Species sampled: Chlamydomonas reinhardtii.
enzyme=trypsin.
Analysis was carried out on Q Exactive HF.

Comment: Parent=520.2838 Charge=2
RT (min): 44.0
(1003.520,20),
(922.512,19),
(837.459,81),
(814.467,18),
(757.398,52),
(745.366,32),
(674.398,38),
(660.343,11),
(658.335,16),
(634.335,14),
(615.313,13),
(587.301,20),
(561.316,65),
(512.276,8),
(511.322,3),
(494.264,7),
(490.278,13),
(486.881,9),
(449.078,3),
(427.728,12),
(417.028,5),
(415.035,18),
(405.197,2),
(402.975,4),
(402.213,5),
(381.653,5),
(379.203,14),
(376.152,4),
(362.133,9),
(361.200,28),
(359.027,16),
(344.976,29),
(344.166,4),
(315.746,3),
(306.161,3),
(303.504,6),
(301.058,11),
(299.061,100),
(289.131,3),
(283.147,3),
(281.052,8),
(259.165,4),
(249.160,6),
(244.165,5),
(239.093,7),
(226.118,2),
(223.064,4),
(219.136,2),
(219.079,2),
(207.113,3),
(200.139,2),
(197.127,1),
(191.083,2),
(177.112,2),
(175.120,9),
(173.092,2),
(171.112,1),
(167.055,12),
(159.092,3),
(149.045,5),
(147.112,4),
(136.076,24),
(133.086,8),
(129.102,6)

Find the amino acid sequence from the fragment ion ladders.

Precursor: m/z 520.2838; charge: 2+; neutral mass: 1038.553 Da.

y ions: C-terminus first, starting mass water plus a proton (19.018):
y1 175.120: +156.102 = R
y2 306.161: +131.041 = M
y4 490.278: +184.117 = a mass that would fit A + L/I
y5 561.316: +71.038 = A
y6 674.398: +113.082 = L/I
y7 837.459: +163.061 = Y
Last y ion to MH+: 202.10 = maybe T + T

These steps get as far as [gap 202.10]YLA[gap 184.117]MR, leaving the gaps open. I and L are not distinguished.

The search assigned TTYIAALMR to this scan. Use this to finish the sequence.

Gap 202.10 -> TT (202.095)
Gap 184.117 -> AL (184.121)
The whole peptide comes to 1038.553 Da, against 1038.553 measured.

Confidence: near certain
Peak annotations:
136.076 Y immonium
175.120 y1+
289.131 y2-NH3+
306.161 y2+
402.213 y3-NH3+
490.278 y4+
561.316 y5+
674.398 y6+
837.459 y7+